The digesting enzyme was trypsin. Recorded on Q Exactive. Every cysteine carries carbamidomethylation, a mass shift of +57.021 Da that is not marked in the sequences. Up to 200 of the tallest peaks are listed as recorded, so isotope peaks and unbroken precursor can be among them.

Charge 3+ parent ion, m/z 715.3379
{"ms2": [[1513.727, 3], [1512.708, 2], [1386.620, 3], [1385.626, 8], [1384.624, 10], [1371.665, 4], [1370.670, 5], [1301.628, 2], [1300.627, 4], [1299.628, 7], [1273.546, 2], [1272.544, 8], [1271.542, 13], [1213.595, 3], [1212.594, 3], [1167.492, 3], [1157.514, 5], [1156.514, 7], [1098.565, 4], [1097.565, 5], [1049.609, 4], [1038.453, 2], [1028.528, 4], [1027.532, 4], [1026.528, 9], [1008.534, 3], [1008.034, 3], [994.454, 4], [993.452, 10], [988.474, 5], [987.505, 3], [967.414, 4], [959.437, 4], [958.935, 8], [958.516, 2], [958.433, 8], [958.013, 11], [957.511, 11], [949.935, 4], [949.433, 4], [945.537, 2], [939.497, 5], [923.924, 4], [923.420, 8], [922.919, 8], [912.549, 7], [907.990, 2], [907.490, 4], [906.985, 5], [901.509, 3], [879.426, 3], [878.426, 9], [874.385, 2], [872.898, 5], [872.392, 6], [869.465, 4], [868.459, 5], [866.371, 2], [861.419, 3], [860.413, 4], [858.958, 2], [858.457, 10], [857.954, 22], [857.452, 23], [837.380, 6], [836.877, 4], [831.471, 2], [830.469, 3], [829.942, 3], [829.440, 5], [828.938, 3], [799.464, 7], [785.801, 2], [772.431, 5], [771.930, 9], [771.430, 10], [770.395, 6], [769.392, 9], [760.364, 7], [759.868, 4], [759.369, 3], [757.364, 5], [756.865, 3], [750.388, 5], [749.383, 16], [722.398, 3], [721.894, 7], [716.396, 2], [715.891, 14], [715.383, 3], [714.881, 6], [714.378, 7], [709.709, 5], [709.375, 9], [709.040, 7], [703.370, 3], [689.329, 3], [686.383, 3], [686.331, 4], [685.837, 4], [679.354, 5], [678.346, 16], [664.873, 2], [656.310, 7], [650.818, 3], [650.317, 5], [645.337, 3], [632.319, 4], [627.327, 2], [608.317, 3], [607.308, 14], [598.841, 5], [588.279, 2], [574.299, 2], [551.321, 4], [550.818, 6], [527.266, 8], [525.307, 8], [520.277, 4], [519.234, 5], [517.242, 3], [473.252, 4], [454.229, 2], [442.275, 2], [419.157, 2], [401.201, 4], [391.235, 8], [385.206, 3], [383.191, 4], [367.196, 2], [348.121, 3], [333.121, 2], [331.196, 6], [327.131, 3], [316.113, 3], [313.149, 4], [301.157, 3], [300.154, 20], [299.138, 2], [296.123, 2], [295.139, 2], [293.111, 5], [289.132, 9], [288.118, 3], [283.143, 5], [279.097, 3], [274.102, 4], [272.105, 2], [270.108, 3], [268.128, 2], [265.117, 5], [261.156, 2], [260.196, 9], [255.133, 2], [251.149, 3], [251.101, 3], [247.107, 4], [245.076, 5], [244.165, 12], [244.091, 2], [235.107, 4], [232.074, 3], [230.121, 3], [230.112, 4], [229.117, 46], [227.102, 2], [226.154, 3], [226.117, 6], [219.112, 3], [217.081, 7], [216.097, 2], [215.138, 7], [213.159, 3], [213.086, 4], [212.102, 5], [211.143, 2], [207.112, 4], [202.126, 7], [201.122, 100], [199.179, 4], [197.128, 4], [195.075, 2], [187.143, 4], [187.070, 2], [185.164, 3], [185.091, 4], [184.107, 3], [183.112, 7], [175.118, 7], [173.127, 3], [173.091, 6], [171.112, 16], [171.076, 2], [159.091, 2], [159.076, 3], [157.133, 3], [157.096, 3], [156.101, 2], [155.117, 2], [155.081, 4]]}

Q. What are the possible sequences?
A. DLATACKLDYDEAASEMLK, 0.99

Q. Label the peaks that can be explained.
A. 155.081 [int(AT-18)] | 159.076 [int(AS)] | 173.091 [int(AT)] | 201.122 [a2] | 202.126 [a2 M+1] | 212.102 [int(AAS-18)] | 217.081 [int(SE)] | 229.117 [b2] | 230.112 [int(AAS)] | 230.121 [b2 M+1] | 232.074 [int(AC)] | 245.076 [int(DE)] | 251.101 [int(DY-28)] | 260.196 [y2] | 270.108 [int(ASE-18)] | 279.097 [int(DY)] | 288.118 [int(ASE)] | 289.132 [int(CK)] | 300.154 [b3] | 301.157 [b3 M+1] | 316.113 [int(DEA)] | 333.121 [int(TAC)] | 348.121 [int(SEM)] | 383.191 [b4-18] | 391.235 [y3] | 401.201 [b4] | 419.157 [int(ASEM)] | 454.229 [b5-18] | 473.252 [int(ACKL)] | 517.242 [int(CKLD)] | 520.277 [y4] | 607.308 [y5] | 608.317 [y5 M+1] | 678.346 [y6] | 679.354 [y6 M+1] | 749.383 [y7] | 750.388 [y7 M+1] | 756.865 [y13^2] | 757.364 [y13^2 M+1] | 760.364 [b7] | 836.877 [y14^2] | 837.380 [y14^2 M+1] | 860.413 [y8-18] | 861.419 [y8-18 M+1] | 872.392 [y15^2] | 872.898 [y15^2 M+1] | 878.426 [y8] | 879.426 [y8 M+1] | 922.919 [y16^2] | 923.420 [y16^2 M+1] | 923.924 [y16^2 M+2] | 949.433 [y17-18^2] | 949.935 [y17-18^2 M+1] | 958.433 [y17^2] | 958.935 [y17^2 M+1] | 959.437 [y17^2 M+2] | 988.474 [b9] | 993.452 [y9] | 994.454 [y9 M+1] | 1156.514 [y10] | 1157.514 [y10 M+1] | 1271.542 [y11] | 1272.544 [y11 M+1] | 1273.546 [y11 M+2] | 1384.624 [y12] | 1385.626 [y12 M+1] | 1386.620 [y12 M+2] | 1512.708 [y13]

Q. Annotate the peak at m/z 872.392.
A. The ion observed at m/z 872.392 is y15^2. It represents the last 15 residues (ACKLDYDEAASEMLK), charge 2+.

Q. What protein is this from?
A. ST13 Hsp70 interacting protein (st13, A0A671VZD4), residues 210 to 228.

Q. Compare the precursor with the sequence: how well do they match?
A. From the calculated m/z, 715.3344, an error of +4.9 ppm follows.